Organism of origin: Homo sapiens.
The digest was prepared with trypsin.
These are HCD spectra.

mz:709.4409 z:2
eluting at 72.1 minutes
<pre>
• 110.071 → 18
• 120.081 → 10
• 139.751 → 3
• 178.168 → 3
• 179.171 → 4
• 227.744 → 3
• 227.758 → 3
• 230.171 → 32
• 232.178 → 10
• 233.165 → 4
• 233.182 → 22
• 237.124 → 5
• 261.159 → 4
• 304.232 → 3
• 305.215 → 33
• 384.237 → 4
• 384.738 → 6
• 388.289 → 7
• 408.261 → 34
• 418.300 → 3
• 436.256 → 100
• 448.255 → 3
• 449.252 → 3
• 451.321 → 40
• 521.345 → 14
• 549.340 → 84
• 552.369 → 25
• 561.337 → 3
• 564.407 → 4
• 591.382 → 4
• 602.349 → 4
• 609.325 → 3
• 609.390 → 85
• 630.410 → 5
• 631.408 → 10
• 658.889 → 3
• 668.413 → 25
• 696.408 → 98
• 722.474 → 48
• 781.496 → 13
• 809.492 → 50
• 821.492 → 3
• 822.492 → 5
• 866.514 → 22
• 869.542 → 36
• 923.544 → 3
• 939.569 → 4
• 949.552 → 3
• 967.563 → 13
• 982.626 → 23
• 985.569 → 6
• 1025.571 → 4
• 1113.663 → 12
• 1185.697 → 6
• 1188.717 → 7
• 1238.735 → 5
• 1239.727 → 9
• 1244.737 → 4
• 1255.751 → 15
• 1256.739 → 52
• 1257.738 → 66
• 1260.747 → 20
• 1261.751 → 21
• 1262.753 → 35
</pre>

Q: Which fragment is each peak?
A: 451.321 -> y1 | 552.369 -> y2 | 609.390 -> y3 | 722.474 -> y4 | 869.542 -> y5 | 982.626 -> y6 | 436.256 -> b1 | 549.340 -> b2 | 696.408 -> b3 | 809.492 -> b4 | 866.514 -> b5 | 967.563 -> b6 | 591.382 -> y3-H2O | 949.552 -> b6-H2O | 408.261 -> a1 | 521.345 -> a2 | 668.413 -> a3 | 781.496 -> a4 | 939.569 -> a6 | 233.165 -> int(LF-CO) | 261.159 -> int(LF) | 120.081 -> immonium F | 305.215 -> intact tag

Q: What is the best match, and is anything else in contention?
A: (tmtpro)-MLFLGTK(tmtpro) 99%

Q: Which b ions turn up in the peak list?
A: b1, b2, b3, b4, b5 and b6.